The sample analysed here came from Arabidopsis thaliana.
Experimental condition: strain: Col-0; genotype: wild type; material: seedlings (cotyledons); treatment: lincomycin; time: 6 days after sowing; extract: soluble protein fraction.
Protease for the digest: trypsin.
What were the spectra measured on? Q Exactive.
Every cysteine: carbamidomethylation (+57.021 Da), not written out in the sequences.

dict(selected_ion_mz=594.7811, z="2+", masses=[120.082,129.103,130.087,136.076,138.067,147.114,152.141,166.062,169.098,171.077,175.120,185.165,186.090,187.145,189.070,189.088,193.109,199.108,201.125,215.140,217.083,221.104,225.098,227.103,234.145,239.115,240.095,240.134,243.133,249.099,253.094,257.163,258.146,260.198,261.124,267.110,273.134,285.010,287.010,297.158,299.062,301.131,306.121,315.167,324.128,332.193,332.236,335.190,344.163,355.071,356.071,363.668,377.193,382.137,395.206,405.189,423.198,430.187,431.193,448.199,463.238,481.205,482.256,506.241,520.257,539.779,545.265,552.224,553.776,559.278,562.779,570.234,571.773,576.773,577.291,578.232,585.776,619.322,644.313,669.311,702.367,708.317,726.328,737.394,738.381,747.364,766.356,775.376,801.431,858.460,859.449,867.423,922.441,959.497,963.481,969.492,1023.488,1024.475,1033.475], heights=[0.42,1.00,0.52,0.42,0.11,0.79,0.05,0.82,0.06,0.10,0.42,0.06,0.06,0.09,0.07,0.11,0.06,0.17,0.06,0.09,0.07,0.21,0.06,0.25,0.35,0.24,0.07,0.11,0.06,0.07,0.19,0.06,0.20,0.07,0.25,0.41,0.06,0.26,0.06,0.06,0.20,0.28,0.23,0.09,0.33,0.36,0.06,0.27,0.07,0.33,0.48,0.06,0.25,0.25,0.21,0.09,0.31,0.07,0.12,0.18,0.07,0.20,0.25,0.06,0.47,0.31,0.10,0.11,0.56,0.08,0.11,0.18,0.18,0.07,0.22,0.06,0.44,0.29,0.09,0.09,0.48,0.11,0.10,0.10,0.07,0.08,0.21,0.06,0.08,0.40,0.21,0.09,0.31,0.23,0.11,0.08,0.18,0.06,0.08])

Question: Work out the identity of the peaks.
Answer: 147.114 -> y1+; 332.193 -> y3+; 463.238 -> y4+; 520.257 -> y5+; 619.322 -> y6+; 766.356 -> y7+; 922.441 -> y9+; 1023.488 -> y10+; 166.062 -> b1+; 267.110 -> b2+; 324.128 -> b3+; 423.198 -> b4+; 570.234 -> b5+; 669.311 -> b6+; 726.328 -> b7+; 363.668 -> b7++; 129.103 -> y1-H2O+; 130.087 -> y1-NH3+; 257.163 -> y2-H2O+; 258.146 -> y2-NH3+; 315.167 -> y3-NH3+; 702.367 -> y7-CH4SO+; 801.431 -> y8-CH4SO+; 959.497 -> y10-CH4SO+; 249.099 -> b2-H2O+; 306.121 -> b3-H2O+; 405.189 -> b4-H2O+; 506.241 -> b5-CH4SO+; 552.224 -> b5-H2O+; 708.317 -> b7-H2O+; 138.067 -> a1+; 239.115 -> a2+; 395.206 -> a4+; 562.779 -> precursor-CH4SO++; 585.776 -> precursor-H2O++

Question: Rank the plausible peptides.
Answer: [+27.9949]-HTGVM[+15.9949]VGMGQK 90%